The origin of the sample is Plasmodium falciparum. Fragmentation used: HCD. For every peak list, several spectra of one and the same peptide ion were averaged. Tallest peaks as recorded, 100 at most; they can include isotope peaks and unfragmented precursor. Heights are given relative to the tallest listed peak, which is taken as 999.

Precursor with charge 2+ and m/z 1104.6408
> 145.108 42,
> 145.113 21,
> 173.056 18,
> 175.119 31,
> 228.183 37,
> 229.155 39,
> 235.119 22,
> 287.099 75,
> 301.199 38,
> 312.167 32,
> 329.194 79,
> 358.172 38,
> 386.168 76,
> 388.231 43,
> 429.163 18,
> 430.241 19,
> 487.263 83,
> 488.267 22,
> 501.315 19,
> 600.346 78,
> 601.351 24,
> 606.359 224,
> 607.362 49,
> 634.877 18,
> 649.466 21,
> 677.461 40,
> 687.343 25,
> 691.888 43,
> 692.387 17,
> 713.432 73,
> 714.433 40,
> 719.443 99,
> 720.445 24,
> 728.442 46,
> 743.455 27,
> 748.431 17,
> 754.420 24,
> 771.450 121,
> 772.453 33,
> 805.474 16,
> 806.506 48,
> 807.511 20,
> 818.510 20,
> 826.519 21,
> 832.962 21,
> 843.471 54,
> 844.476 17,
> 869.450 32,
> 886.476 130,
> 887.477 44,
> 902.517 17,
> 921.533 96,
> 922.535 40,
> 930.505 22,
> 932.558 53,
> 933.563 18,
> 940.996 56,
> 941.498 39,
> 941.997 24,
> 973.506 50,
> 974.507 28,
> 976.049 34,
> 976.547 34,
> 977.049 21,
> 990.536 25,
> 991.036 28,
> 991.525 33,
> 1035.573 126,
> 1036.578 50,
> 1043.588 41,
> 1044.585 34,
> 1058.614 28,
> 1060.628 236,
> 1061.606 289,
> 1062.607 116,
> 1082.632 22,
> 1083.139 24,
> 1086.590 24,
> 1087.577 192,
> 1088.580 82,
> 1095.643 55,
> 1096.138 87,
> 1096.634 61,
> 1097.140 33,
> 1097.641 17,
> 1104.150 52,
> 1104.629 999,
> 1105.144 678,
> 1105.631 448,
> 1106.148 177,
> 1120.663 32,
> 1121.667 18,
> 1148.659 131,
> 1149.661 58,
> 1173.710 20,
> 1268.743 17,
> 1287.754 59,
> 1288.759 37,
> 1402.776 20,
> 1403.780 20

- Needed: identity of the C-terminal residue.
  R, that is, arginine.

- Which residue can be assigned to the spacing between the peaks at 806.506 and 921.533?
  They sit 115.027 apart, and that matches aspartate (D) (residue mass 115.027).

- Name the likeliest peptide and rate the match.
  (+144.10)-LFK(+144.10)EDNIPHIIIGTPGR
Reliability: confident, 99%

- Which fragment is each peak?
  parent^2+ (1104.629); parent^2+ isotope (1105.144); parent^2+ 2nd isotope (1105.631); y10 (1060.628); parent^2+ 3rd isotope (1106.148); b7 (1148.659); b6 (1035.573); b5 (921.533); parent-NH3^2+ (1096.138); y5 (487.263); y3 (329.194); y6 (600.346); y7 (713.432); parent-NH3^2+ isotope (1096.634); y12 (1287.754); b7 isotope (1149.661); parent-H2O^2+ (1095.643); b6 isotope (1036.578); b4 (806.506); b9^2+ (691.888); tag ion (145.108); b5 isotope (922.535); y7 isotope (714.433); b3 (677.461); y12 isotope (1288.759); y16^2+ isotope (976.547); y16^2+ (976.049); parent-NH3^2+ 2nd isotope (1097.140); y3-NH3 (312.167); a7 (1120.663); y1 (175.119); y6 isotope (601.351); y5 isotope (488.267); a3 (649.466); y16^2+ 2nd isotope (977.049); y8 (826.519); y13 (1402.776); b4 isotope (807.511); y11 (1173.710); y13 isotope (1403.780); y4 (430.241); a7 isotope (1121.667); y15^2+ (902.517); b10^2+ (748.431); parent-NH3^2+ 3rd isotope (1097.641); b9^2+ isotope (692.387)

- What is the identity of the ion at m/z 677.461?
  The ion b3 accounts for m/z 677.461: the first 3 residues (LFK), charge 1+.

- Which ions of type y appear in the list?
  y1, y3, y4, y5, y6, y7, y8, y10, y11, y12, y13, y15 and y16.

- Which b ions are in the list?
  b3, b4, b5, b6, b7, b9 and b10.